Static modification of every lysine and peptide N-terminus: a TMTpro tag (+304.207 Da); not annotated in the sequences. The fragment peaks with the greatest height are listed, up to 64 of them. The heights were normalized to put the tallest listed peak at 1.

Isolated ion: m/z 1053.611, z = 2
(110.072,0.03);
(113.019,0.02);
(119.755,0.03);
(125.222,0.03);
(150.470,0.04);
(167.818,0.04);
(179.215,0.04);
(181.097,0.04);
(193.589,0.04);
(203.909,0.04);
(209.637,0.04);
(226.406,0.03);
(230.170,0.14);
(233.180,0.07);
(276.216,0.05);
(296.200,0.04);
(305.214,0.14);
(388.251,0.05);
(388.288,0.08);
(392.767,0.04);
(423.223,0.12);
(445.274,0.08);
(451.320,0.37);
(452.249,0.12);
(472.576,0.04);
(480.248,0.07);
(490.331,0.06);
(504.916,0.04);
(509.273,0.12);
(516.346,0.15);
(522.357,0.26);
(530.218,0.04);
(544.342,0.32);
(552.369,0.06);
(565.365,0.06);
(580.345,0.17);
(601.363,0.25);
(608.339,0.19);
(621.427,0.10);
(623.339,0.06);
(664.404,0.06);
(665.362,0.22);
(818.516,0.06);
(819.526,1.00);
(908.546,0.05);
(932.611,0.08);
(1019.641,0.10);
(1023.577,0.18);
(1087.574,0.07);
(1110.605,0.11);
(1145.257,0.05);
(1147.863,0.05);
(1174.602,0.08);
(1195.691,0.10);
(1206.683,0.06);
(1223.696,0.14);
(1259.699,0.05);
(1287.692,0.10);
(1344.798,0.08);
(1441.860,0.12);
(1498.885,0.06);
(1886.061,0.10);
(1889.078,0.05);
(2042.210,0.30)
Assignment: M(ox)GVGPPLDSIPTVAK - 0.99
Modified residues: oxidation on M1; Chemical formula: C82[13C]14H162N18[15N]4O27S; Calculated monoisotopic mass: 2105.2052 Da; Matched intensity: 67%; Bonds covered: 11 of 14; Taxon: Mus musculus; Measured neutral mass: 2105.207 Da
Explained peaks:
  819.526 y5
  451.320 y1
  544.342 b3-CH4SO
  522.357 y2
  601.363 b4-CH4SO
  665.362 b4
  608.339 b3
  1023.577 b8-CH4SO
  580.345 a3
  305.214 intact tag
  1223.696 b10-CH4SO
  423.223 int(PPLD)
  452.249 b1
  509.273 b2
  1441.860 y11
  1110.605 b9-CH4SO
  621.427 y3
  1019.641 y7
  1287.692 b10
  445.274 b2-CH4SO
  932.611 y6
  1344.798 y10
  1174.602 b9
  1087.574 b8
  1498.885 y12
  623.339 int(PPLDSI)
  1259.699 a10

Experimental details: Sample organism: Mus musculus. Recorded for this sample: strain: C57BL/6J; genotype: wild type; mixed in run: ages 6, 15, 24 and 30 months. The proteins had been digested by trypsin. Instrument | Orbitrap Fusion Lumos.